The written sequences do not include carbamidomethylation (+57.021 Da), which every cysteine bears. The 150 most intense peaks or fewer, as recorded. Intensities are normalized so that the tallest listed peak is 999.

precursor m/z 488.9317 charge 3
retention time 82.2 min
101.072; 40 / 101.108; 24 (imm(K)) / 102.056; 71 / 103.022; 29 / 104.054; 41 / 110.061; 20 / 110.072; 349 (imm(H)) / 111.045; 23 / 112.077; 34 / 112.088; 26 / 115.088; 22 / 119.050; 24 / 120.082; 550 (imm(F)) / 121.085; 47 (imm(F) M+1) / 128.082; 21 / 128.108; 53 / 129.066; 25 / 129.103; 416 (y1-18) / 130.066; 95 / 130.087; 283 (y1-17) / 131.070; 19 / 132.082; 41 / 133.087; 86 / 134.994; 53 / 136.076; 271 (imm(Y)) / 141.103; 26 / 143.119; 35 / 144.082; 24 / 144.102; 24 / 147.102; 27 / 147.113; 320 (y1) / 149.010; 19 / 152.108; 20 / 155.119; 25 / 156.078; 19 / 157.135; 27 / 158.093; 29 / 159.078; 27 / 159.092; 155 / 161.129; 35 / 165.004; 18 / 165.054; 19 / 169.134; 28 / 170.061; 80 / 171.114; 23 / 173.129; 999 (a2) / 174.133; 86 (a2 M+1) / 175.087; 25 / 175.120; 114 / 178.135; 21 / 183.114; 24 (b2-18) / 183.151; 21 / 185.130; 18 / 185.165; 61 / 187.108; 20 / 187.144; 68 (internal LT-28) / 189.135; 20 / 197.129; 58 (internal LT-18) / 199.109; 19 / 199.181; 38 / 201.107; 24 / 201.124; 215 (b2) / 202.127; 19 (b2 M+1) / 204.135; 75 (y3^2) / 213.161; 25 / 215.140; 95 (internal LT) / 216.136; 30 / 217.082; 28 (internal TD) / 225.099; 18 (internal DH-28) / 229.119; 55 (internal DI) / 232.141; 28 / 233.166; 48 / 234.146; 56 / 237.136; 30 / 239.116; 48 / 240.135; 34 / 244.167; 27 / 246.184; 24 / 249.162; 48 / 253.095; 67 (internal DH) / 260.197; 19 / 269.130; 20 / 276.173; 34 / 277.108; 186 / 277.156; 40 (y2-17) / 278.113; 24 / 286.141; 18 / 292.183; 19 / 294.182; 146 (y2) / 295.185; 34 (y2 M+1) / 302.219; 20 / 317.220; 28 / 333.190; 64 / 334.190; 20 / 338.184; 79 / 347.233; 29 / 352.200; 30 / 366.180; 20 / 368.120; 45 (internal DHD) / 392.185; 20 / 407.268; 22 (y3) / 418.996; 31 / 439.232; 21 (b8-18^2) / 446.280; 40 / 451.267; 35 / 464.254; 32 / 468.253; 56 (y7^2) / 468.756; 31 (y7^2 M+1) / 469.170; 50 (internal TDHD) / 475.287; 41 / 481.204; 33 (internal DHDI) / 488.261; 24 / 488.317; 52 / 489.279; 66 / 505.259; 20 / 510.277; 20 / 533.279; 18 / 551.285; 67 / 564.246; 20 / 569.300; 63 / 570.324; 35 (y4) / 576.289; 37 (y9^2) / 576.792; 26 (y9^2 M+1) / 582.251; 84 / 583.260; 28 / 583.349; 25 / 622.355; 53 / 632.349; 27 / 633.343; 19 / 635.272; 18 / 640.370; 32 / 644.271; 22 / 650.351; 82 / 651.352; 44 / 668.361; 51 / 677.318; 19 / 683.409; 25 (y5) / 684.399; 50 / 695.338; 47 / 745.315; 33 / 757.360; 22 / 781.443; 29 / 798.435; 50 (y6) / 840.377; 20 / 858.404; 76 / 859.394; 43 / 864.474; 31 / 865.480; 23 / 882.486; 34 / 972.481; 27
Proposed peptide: SLLTDHDIYLFK (0.99)
Modified residues: none | Precursor mass error: +4.9 ppm | Explained intensity: 53% | Backbone bonds with an ion: 9 of 11 | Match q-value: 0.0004 | Order not fixed by the main ion series: S1-L2, T4-D5

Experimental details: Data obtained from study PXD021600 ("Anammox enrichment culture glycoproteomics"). Organisms in this study: Candidatus Kuenenia stuttgartensis and Candidatus Brocadia sapporoensis. The sample: material: enrichment culture biomass. Peptides were produced with trypsin as the protease. Setup: Q Exactive, HCD.